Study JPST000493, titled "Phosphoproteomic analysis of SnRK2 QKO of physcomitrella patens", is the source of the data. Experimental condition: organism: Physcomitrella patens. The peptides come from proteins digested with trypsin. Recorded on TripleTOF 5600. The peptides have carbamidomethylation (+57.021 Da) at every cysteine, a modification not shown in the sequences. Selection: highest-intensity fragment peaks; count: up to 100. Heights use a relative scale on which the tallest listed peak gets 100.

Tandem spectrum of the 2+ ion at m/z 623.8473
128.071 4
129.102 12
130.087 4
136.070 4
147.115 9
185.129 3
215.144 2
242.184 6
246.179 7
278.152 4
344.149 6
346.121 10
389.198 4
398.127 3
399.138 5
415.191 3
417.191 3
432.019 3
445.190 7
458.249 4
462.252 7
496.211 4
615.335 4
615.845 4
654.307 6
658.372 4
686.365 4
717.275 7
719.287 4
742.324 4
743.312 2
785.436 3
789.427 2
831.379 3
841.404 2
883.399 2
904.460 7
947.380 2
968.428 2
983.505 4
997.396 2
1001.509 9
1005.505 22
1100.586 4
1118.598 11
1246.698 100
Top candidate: KITDEVVSEVK [0.99]
Theoretical neutral mass: 1245.6816 Da
Precursor mass error: -1.3 ppm
Share of listed intensity explained: 42%
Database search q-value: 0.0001
Interpreted peaks: y1 147.12, y2 246.18, y4 462.25, y7 789.43, y8 904.46, y9 1005.51, y10 1118.60, b2 242.18, b6 686.37, b7 785.44, b9 1001.51, b10 1100.59, y1-H2O 129.10, y1-NH3 130.09, b9-H2O 983.51, a6 658.37, precursor-NH3++ 615.34, int. TDE 346.12, int. TDEV 445.19